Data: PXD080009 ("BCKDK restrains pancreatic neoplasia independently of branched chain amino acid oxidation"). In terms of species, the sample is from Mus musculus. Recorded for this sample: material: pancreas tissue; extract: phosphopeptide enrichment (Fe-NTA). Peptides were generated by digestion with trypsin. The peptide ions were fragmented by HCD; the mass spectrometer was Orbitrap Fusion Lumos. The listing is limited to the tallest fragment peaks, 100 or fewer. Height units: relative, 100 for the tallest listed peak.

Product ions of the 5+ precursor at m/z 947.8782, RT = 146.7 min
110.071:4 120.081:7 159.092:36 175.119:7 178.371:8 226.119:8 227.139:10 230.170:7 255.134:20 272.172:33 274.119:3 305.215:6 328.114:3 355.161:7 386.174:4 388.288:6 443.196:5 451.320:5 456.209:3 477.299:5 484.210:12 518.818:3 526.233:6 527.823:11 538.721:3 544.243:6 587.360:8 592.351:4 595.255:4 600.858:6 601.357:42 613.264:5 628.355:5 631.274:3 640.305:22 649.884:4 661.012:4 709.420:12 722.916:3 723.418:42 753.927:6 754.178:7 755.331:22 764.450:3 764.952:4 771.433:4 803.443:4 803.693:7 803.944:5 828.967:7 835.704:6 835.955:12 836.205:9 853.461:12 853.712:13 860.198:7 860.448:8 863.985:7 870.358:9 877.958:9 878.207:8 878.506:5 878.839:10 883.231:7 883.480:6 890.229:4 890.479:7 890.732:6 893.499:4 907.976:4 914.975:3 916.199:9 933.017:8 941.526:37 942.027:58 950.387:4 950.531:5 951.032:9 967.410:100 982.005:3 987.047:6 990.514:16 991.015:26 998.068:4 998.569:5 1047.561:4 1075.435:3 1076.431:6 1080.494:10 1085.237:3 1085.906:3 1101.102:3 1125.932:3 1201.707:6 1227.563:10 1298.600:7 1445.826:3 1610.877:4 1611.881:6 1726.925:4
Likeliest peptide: [TMTpro]-SK[TMTpro]ETFPFPTTLDIDK[TMTpro]LHES[Phospho]EEAFIPDDSSQYR, high, 90%
Modified residues: a TMTpro tag on the N-terminus, a TMTpro tag on K2, a TMTpro tag on K15 and phosphorylation on S19 | Elemental formula: C191[13C]21H324N43[15N]6O70P | Precursor error: -0.4 ppm | Bonds covered: 17 of 31 | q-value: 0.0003 | Protein: Small membrane A-kinase anchor protein (Q9CPS8) | Neutral mass: 4734.355 Da
Annotated peaks: Imm-H 110.071 | Imm-F 120.081 | y1 175.119 | tag ion 305.215 | int(PDD) 328.114 | b3^2 477.299 | y8^2 484.210 | b4-H2O^2 518.818 | b4^2 527.823 | b5-H2O^2 592.351 | b5^2 601.357 | y5 640.305 | b6^2 649.884 | b7^2 723.418 | y6 755.331 | b10-H2O^2 863.985 | y7 870.358 | b15^3 878.506 | b15^3 13C 878.839 | b16^3 916.199 | y8-NH3 950.387 | y8 967.410 | b12^2 987.047 | y9 1080.494 | b14^2 1101.102 | b5 1201.707 | y10 1227.563 | y11 1298.600 | b7 1445.826